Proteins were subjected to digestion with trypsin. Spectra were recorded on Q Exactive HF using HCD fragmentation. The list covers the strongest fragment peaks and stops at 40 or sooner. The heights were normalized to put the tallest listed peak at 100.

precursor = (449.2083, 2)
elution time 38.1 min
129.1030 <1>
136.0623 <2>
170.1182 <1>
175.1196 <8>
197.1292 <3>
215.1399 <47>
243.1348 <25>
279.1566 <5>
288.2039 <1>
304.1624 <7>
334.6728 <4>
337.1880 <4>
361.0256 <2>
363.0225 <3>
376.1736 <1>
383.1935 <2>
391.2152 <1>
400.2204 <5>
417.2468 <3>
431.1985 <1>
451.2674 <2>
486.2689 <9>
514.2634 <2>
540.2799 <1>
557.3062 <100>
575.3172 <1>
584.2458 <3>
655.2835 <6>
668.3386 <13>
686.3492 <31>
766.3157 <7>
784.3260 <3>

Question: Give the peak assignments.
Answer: 175.1196 (y1), 215.1399 (a2), 243.1348 (b2), 279.1566 (y5-98^2+), 304.1624 (y2), 383.1935 (b4-98), 400.2204 (p-98^2+), 417.2468 (y3), 486.2689 (y4-98), 557.3062 (y5-98), 584.2458 (y4), 655.2835 (y5), 686.3492 (y6-98), 766.3157 (y6-18), 784.3260 (y6)

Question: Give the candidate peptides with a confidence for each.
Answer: LEAS[Phospho]IER
Conf.: strong
Other contenders: IEAS[Phospho]LER (very weak)
Leucine and isoleucine cannot be told apart here.